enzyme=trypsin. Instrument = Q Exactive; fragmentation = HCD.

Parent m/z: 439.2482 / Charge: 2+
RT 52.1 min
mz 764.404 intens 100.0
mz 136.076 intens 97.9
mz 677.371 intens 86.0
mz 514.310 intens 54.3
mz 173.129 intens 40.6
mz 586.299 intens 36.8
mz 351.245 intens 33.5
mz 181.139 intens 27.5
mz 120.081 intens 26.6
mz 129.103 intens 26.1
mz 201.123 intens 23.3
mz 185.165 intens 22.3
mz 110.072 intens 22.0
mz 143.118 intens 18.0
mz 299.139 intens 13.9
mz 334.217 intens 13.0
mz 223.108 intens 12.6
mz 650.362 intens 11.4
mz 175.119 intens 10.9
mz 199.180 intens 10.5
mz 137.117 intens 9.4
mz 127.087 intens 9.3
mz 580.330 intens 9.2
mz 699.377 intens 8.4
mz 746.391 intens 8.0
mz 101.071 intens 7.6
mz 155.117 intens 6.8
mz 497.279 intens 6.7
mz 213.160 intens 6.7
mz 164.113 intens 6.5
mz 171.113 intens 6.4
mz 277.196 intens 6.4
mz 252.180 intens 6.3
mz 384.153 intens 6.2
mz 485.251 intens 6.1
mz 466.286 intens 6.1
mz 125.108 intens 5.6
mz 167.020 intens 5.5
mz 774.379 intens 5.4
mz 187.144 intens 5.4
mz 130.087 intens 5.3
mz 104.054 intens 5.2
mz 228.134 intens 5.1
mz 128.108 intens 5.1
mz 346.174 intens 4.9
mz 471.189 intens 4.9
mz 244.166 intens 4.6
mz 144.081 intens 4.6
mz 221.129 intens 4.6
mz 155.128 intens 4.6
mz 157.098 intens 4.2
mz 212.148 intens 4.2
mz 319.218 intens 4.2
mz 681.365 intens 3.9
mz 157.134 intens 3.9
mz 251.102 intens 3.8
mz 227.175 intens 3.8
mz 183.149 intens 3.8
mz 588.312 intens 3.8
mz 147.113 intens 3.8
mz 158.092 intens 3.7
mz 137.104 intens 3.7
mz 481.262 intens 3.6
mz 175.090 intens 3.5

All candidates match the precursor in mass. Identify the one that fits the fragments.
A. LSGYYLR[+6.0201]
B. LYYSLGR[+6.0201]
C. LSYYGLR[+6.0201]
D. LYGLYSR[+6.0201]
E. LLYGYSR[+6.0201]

Best fit: C
Totals of matched b and y ions: 4 for A, 3 for B, 6 for C, 2 for D and 3 for E.

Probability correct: 99%
Peak labels: 181.139: y1; 351.245: y3; 514.310: y4; 677.371: y5; 764.404: y6; 201.123: b2; 164.113: y1-17; 277.196: y2-17; 334.217: y3-17; 497.279: y4-17; 746.391: y6-18; 346.174: b3-18; 173.129: a2; 143.118: int. GL-28; 171.113: int. GL; 223.108: int. SY-28; 251.102: int. SY; 384.153: int. YYG; 471.189: int. SYYG; 136.076: imm(Y)